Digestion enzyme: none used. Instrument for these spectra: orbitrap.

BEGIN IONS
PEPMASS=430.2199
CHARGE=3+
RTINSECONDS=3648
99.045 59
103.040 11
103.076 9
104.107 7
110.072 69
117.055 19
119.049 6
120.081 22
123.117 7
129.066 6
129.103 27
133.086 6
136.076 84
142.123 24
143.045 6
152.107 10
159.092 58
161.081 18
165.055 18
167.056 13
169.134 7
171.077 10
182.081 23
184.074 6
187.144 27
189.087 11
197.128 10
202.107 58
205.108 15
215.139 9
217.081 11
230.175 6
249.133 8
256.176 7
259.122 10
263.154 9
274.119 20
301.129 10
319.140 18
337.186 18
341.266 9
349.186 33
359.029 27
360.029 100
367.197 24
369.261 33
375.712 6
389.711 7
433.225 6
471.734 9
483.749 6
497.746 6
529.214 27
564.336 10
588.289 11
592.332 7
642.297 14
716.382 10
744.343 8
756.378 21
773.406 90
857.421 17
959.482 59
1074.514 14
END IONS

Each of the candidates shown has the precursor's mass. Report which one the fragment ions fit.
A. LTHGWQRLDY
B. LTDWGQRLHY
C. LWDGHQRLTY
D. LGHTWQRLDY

B

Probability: 99%
Peak labels:
182.081  y1
319.140  y2
716.382  y5
773.406  y6
959.482  y7
1074.514  y8
588.289  y9 2+
215.139  b2
857.421  b7
301.129  y2-H2O
756.378  y6-NH3
471.734  y7-NH3 2+
197.128  b2-H2O
187.144  a2
189.087  internal-TD-CO
217.081  internal-TD
110.072  imm. H
136.076  imm. Y
159.092  imm. W